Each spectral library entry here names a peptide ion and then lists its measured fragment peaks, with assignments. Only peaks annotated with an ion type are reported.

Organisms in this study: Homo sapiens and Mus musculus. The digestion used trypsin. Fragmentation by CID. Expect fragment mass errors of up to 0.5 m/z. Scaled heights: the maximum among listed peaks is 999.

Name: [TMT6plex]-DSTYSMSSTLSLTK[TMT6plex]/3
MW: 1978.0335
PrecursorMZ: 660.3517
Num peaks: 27
376.29 449 y1
377.34 58 y1 isotope
459.31 31 y2-H2O
477.35 776 y2
478.34 78 y2 isotope
501.43 25 b7++
572.40 94 y3-H2O
573.34 13 y3-H2O isotope
586.27 146 b9-H2O++
590.35 115 y3
591.15 12 y3 isotope
595.61 24 b9++
633.55 45 y10-H2O++
642.84 940 y10++ or b10-H2O++
677.46 278 y4
686.39 188 b11-H2O++
695.49 235 b11++
742.99 999 b12-H2O++
751.76 67 b12++
772.55 25 y5-H2O
790.44 23 y5
793.43 30 b13-H2O++
802.81 435 b13++
914.39 36 b6
1088.50 13 b8
1089.58 11 b8 isotope
1371.60 28 b11-H2O
Est. probability: 0.99